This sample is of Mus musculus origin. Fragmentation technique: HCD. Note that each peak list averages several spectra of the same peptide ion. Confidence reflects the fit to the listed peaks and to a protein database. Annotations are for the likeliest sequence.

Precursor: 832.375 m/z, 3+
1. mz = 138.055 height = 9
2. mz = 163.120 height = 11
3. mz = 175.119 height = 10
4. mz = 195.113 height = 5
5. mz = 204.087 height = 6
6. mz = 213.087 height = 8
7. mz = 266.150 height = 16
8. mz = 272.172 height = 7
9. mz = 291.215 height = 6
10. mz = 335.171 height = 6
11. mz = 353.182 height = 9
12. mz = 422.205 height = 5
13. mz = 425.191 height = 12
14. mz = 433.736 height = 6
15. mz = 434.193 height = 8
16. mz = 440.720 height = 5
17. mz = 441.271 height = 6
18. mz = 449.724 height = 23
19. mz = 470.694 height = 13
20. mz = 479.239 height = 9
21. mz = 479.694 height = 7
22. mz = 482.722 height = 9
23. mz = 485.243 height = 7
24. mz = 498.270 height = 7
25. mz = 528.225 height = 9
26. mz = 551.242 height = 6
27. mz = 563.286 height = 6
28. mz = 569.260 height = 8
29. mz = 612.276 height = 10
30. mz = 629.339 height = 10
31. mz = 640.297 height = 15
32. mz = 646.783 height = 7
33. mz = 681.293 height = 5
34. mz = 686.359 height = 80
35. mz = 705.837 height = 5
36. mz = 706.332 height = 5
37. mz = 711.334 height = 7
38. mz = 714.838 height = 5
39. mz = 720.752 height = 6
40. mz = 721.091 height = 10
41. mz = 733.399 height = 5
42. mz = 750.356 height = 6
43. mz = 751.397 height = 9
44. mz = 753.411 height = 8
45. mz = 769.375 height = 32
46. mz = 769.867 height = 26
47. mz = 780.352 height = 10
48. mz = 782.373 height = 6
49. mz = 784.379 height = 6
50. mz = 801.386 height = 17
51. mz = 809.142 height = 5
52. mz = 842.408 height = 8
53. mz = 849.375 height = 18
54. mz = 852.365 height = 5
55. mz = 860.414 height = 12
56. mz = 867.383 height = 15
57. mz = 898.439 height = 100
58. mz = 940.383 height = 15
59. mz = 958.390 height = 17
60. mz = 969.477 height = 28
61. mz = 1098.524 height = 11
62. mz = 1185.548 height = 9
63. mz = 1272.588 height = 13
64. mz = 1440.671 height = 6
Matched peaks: y1 at 175.12, y6 at 629.34, y7 at 686.36, y8 at 801.39, y9 at 898.44, y9(2+) at 449.72, y10 at 969.48, y10(2+) at 485.24, y11 at 1098.52, y12 at 1185.55, y13 at 1272.59, y15 at 1440.67, y16(2+) at 769.38, y17(2+) at 849.38, b4 at 640.30, b5 at 711.33, b7 at 958.39, b7(2+) at 479.69, b8(2+) at 528.23, b10(2+) at 612.28, y7-NH3(2+) at 335.17, y9-H2O(2+) at 440.72, b3-H3PO4 at 441.27, b6-H2O at 780.35, b7-H3PO4 at 860.41, b7-H2O at 940.38, b7-H2O(2+) at 470.69, b8-H3PO4(2+) at 479.24, b10-H3PO4(2+) at 563.29, b11-H2O(2+) at 646.78, b13-H3PO4(2+) at 714.84, b14-H3PO4(2+) at 750.36, internal PP at 195.11, internal PD at 213.09, internal PPA at 266.15, internal PPAS at 353.18, internal PPASSE at 569.26, y16(2+) 13C at 769.87
Top hit: (+144.10)-RAS(+79.97)TASC(+57.02)PPASSEAPDGPTNAAR (likely); else (+144.10)-RAST(+79.97)ASC(+57.02)PPASSEAPDGPTNAAR (unlikely)
Protein match: Membrane-associated phosphatidylinositol transfer protein 1 (Pitpnm1, O35954)
Location: 662-684